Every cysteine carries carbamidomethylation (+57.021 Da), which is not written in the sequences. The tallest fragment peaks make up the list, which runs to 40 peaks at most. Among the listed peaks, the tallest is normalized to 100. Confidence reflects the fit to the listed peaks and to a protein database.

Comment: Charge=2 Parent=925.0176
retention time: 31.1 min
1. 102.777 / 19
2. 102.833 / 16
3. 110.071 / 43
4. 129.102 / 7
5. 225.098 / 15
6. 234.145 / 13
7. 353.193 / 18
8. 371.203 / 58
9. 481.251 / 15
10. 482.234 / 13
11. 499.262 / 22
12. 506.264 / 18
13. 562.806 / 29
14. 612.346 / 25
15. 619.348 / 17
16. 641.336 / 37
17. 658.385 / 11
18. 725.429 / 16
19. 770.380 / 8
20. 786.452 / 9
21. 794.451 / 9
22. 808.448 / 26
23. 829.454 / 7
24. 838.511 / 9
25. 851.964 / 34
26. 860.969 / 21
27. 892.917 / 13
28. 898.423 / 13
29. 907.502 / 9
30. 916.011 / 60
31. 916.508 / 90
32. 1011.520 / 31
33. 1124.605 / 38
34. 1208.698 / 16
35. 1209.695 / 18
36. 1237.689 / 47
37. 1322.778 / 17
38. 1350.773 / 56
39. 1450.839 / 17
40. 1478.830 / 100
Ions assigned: y2 +SK = 234.145 | y3 +H = 371.203 | y4 +Q = 499.262 | y5 +L = 612.346 | y6 +L = 725.429 | y7 +L = 838.511 | y10 +EQI = 1208.698 | b5 = 641.336 | b6 +E = 770.380 | b8 +QI = 1011.520 | b8(2+) = 506.264 | b9 +L = 1124.605 | b9(2+) = 562.806 | b10 +L = 1237.689 | b10(2+) = 619.348 | b11 +L = 1350.773 | b12 +Q = 1478.830 | b13(2+) +H = 808.448 | b14(2+) +S = 851.964 | y1-H2O = 129.102 | y3-H2O = 353.193 | y4-H2O = 481.251 | y4-NH3 = 482.234 | a10 = 1209.695 | a11 = 1322.778 | a12 = 1450.839 | parent-H2O(2+) = 916.011 | parent-NH3(2+) = 916.508 | internal-HS = 225.098 | Imm-H = 110.071
Putative peptide: RQQLDEQILLLQHSK
Assignment confidence: 99%
Calculated monoisotopic mass: 1848.0217 Da | Explained intensity: 88% | Bond coverage: 9 of 14 | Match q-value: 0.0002 | Protein: PALM2-AKAP2 fusion protein (PALM2AKAP2, Q9Y2D5) | Position in protein: 28-42 | Protein's organism: Homo sapiens | Residues the ladder does not order: R1-D5, Q7-I8

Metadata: Sample species: Homo sapiens. Recorded for this sample: material: right atrium biopsy; clinical group: mitral valve regurgitation; fraction: 7. Proteolysis: trypsin. The peptide ions were fragmented by HCD; the mass spectrometer was Q Exactive.